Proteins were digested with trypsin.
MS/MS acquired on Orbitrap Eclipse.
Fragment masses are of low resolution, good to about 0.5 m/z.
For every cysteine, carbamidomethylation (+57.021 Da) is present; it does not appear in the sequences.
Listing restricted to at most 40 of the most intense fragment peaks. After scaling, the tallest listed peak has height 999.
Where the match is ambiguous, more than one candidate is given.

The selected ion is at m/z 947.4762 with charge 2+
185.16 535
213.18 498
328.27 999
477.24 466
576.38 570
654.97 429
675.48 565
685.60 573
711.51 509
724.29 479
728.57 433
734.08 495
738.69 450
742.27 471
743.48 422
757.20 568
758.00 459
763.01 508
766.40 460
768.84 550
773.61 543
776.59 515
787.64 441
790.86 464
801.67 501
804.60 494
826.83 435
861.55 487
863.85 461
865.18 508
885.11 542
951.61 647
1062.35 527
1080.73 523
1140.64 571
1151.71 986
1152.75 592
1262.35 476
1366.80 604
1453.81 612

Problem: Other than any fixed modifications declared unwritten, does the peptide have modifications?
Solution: No, there is none to report.

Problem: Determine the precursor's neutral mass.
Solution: With 1.00728 as the proton mass, (m/z − 1.00728) × 2 = 1892.938 Da.

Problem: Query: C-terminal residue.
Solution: K (lysine).

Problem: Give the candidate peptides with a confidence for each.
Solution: LVDLSSQAEFEVVDSQK 0.99

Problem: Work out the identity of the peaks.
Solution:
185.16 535 a2
213.18 498 b2
328.27 999 b3
477.24 466 y4
576.38 570 y5
654.97 429 ?
675.48 565 y6
685.60 573 ?
711.51 509 ?
724.29 479 ?
728.57 433 ?
734.08 495 ?
738.69 450 ?
742.27 471 ?
743.48 422 ?
757.20 568 ?
758.00 459 ?
763.01 508 ?
766.40 460 ?
768.84 550 ?
773.61 543 ?
776.59 515 ?
787.64 441 ?
790.86 464 ?
801.67 501 ?
804.60 494 y7
826.83 435 ?
861.55 487 ?
863.85 461 ?
865.18 508 ?
885.11 542 ?
951.61 647 y8
1062.35 527 ?
1080.73 523 y9
1140.64 571 ?
1151.71 986 y10
1152.75 592 y10 13C
1262.35 476 ?
1366.80 604 y12
1453.81 612 y13

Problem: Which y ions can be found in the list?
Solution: y4, y5, y6, y7, y8, y9, y10, y12 and y13.

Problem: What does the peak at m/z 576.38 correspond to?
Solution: Peak m/z 576.38 -> y5: the last 5 residues (VDSQK), charge 1+.

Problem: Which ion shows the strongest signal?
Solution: m/z 328.27: b3, the first 3 residues (LVD), charge 1+.

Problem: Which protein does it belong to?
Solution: Alanine--tRNA ligase (TGME49_219540, S8EMZ1), residues 829 to 845.